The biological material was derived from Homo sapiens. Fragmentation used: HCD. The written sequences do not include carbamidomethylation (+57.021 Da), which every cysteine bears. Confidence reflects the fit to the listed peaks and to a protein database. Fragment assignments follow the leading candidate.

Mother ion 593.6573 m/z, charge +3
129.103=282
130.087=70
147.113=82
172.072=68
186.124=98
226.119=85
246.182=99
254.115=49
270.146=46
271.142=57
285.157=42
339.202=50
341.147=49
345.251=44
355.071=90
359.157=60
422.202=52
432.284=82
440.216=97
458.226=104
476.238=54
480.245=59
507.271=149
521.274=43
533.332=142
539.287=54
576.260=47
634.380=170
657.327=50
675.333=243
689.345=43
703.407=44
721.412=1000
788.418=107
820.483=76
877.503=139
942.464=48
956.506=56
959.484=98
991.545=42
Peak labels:
y1-H2O	129.103
y1-NH3	130.087
y1	147.113
int. NG	172.072
y2	246.182
int. NGV	271.142
int. LNG	285.157
y3	345.251
y4	432.284
b10-NH3++	521.274
y5	533.332
y6	634.380
y7-H2O	703.407
y7	721.412
y8	820.483
y9	877.503
b9-NH3	942.464
y10	991.545
Assignment: KRSSSELNGVSTTSVVK (high)
Formula: C73H131N23O28
Calculated monoisotopic mass: 1777.9534 Da
Error: -1.9 ppm
Explained intensity: 59%
Backbone bonds with an ion: 10 of 16
Precursor neutral mass: 1777.950 Da